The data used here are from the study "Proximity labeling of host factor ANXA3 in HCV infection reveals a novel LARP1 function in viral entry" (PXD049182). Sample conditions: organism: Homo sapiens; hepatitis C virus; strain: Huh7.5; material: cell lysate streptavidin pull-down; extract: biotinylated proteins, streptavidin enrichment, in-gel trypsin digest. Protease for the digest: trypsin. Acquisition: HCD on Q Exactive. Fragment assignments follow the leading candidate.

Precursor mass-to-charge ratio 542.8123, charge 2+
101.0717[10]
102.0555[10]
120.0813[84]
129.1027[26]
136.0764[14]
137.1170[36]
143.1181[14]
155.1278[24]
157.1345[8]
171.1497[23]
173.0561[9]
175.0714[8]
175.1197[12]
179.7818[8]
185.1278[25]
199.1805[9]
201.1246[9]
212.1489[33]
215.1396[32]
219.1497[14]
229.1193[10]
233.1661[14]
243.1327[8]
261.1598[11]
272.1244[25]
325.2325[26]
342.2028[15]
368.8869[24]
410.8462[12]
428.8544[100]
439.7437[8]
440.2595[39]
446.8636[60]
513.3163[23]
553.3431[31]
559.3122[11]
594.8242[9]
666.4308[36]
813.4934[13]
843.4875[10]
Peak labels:
- Imm-F, 120.0813
- y1-H2O+, 137.1170
- y1+, 155.1278
- b2+, 173.0561
- y2+, 212.1489
- b3+, 272.1244
- y3+, 325.2325
- LLD internal, 342.2028
- y4+, 440.2595
- y5+, 553.3431
- y6+, 666.4308
- y7+, 813.4934
Likeliest peptide: GDVFLLDLGK[Label:13C(6)15N(2)] (prob. 0.99)
Calculated monoisotopic mass: 1083.6056 Da
Precursor error: +4.1 ppm
Explained intensity: 42%
Bond coverage: 8 of 9
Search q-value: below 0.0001
Order not fixed by the main ion series: G1-D2